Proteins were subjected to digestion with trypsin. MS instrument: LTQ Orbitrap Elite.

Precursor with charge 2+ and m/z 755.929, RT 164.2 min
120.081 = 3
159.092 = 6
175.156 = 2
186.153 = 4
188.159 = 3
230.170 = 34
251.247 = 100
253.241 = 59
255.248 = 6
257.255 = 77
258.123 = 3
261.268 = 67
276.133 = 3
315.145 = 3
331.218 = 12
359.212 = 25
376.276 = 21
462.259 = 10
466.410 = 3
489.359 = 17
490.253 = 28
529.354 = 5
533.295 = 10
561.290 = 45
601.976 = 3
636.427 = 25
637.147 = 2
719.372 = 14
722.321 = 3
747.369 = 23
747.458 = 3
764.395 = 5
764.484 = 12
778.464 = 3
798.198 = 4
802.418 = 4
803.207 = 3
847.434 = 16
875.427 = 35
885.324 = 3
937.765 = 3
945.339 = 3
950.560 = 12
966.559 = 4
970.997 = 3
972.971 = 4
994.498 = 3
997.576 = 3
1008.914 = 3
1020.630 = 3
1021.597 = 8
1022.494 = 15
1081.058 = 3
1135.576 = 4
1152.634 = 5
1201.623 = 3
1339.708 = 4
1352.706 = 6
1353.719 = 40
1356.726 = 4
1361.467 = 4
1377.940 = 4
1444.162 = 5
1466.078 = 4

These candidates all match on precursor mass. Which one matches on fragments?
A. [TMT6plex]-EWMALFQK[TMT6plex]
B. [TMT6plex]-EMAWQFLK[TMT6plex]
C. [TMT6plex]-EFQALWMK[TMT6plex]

Candidate B: [TMT6plex]-EMAWQFLK[TMT6plex].

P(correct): 99%
Ion assignments: {"120.081": "immonium F", "159.092": "immonium W", "230.170": "cleaved tag", "331.218": "a1", "359.212": "b1", "376.276": "y1", "462.259": "a2", "489.359": "y2", "490.253": "b2", "533.295": "a3", "561.290": "b3", "636.427": "y3", "719.372": "a4", "747.369": "b4", "747.458": "y4-NH3", "764.484": "y4", "847.434": "a5", "875.427": "b5", "950.560": "y5", "994.498": "a6", "1021.597": "y6", "1022.494": "b6", "1135.576": "b7", "1152.634": "y7"}